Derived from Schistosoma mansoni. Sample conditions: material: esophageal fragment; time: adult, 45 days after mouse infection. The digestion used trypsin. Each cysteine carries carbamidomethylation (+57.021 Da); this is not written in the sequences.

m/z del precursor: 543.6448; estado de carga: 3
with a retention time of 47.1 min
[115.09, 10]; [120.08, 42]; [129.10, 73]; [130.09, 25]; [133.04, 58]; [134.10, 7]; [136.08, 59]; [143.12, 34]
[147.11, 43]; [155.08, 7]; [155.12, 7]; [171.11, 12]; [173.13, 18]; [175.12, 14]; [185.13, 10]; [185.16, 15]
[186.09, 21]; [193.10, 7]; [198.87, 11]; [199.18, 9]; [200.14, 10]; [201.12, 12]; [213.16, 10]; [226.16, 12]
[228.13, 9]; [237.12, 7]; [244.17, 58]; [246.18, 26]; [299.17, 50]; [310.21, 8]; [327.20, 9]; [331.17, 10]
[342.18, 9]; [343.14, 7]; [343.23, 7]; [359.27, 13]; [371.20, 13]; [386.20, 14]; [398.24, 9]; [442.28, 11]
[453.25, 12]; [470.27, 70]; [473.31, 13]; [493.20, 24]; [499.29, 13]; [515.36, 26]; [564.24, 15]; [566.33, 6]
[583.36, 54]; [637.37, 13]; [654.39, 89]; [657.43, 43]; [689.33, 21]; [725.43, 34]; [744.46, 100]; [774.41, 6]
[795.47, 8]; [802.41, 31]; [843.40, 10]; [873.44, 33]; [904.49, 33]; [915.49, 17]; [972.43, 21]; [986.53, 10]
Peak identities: [(120.08, "b(2)-H2O(2+)"), (129.10, "y(1)-H2O"), (130.09, "y(1)-NH3"), (133.04, "immonium C(cam)"), (147.11, "y(1)"), (173.13, "int. SI-CO"), (185.13, "int. LA"), (185.16, "int. VL-CO"), (186.09, "int. AN"), (200.14, "int. NI-CO"), (201.12, "int. SI"), (213.16, "int. VL"), (228.13, "int. NI"), (246.18, "y(2)"), (299.17, "int. IAN"), (327.20, "int. NVL"), (342.18, "int. QNV"), (359.27, "y(3)"), (371.20, "b(3)"), (386.20, "int. SIAN"), (398.24, "int. NVLA"), (442.28, "a(4)"), (453.25, "b(4)-NH3"), (470.27, "b(4)"), (473.31, "y(4)"), (566.33, "b(5)-NH3"), (583.36, "b(5)"), (637.37, "b(6)-NH3"), (654.39, "b(6)"), (657.43, "y(6)"), (725.43, "b(7)"), (744.46, "y(7)"), (904.49, "y(8)")]
Best match: KQNVLAACSIANIVK (firm)
Bonds covered: 11 of 14
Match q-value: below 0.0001
Protein: T-complex protein 1 subunit alpha (A0A3Q0KCS6)
Measured neutral mass: 1627.913 Da
Order not fixed by the main ion series: K1-N3, I10-A11